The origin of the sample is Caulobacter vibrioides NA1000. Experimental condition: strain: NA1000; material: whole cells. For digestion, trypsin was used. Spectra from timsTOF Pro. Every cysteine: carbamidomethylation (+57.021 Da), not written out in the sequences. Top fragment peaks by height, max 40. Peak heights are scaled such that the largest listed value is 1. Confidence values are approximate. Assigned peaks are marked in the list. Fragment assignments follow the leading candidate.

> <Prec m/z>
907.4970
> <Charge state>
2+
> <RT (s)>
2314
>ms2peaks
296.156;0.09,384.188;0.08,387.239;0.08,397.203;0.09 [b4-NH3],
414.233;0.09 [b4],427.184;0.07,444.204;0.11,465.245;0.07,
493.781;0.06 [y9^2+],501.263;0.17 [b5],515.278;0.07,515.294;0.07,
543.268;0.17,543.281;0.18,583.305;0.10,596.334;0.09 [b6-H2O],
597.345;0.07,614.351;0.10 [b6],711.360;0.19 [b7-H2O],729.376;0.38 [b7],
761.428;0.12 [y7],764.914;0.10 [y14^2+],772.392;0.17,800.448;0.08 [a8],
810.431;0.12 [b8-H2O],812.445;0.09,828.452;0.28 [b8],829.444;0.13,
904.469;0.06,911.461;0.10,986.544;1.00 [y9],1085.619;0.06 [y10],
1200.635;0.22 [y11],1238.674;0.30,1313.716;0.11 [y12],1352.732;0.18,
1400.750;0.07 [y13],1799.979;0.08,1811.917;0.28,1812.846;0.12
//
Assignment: SVVQSLDVPQGM[+15.9949]GLIVR [0.90]
Calculated mass: 1812.9768 Da
Precursor error: +1.5 ppm
Explained intensity: 56%
Backbone bonds with an ion: 7 of 16
Protein: Ribonuclease E (rne, A0A0H3CAR6)
Neutral mass: 1812.979 Da
Residues whose order the peaks leave open: S1-V3, P9-Q10, G11-R17